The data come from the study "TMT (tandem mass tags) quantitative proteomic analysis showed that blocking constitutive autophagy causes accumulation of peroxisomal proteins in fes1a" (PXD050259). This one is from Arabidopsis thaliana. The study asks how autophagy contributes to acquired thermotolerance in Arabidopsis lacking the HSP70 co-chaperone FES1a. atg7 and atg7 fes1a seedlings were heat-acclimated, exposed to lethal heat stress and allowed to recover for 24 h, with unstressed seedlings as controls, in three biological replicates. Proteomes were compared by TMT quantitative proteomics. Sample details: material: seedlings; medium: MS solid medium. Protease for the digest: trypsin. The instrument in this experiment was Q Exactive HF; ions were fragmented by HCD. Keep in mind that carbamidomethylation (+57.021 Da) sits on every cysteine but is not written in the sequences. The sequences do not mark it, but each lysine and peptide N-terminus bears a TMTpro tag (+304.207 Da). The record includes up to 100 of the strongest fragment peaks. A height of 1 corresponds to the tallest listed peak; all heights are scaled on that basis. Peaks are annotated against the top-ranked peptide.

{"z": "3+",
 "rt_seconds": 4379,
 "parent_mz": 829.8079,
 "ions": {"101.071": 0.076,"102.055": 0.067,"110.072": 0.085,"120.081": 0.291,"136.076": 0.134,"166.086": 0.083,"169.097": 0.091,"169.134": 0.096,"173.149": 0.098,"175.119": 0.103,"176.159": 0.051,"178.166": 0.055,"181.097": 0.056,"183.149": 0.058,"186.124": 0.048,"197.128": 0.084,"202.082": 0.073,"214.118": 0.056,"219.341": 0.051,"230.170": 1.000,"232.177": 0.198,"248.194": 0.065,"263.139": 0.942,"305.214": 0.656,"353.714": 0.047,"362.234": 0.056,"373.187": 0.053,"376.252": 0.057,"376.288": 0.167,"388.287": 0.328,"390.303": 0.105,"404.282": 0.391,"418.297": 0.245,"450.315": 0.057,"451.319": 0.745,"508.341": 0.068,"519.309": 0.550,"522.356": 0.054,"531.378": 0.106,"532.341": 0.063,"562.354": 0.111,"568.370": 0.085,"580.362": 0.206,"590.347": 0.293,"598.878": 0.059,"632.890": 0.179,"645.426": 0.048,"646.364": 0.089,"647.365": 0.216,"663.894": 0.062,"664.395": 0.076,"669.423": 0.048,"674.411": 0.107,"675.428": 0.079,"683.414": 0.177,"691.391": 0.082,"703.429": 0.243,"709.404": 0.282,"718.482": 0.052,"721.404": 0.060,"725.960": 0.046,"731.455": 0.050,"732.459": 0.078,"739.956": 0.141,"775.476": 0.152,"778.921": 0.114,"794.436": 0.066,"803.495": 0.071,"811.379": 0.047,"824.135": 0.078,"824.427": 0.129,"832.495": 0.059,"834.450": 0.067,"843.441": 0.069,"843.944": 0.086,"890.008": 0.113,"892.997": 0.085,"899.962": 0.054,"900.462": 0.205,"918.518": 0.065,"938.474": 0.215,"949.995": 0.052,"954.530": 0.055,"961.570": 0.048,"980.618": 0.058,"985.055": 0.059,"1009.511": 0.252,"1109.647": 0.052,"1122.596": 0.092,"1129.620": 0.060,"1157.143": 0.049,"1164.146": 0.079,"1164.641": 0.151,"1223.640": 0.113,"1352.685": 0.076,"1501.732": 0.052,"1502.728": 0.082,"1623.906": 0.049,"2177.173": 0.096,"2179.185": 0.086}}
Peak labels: immonium E (102.055), intact tag (305.214), a1 (376.288), b1 (404.282), y1 (451.319), b2 (519.309), a3 (562.354), b5++ (568.370), y2 (580.362), b3 (590.347), b6++ (632.890), b7-H2O++ (674.411), b7++ (683.414), y3-H2O (691.391), b4 (703.429), y3 (709.404), int(DAIK) (732.459), b8++ (739.956), b9++ (775.476), precursor-NH3+++ (824.135), y4 (824.427), b10++ (832.495), b11++ (890.008), y10++ (892.997), y5 (938.474), b12++ (954.530), y12++ (985.055), y6 (1009.511), y7 (1122.596), y8 (1223.640), y9 (1352.685)
Best candidate: VDAIKETLANDEEK (confidence 99%)
Mods: only the fixed ones
Formula: C90[13C]21H186N20[15N]6O36
Mass error: -1.2 ppm
Bonds covered: 13 of 13
Neutral mass: 2486.402 Da
Order not shown by the fragments: none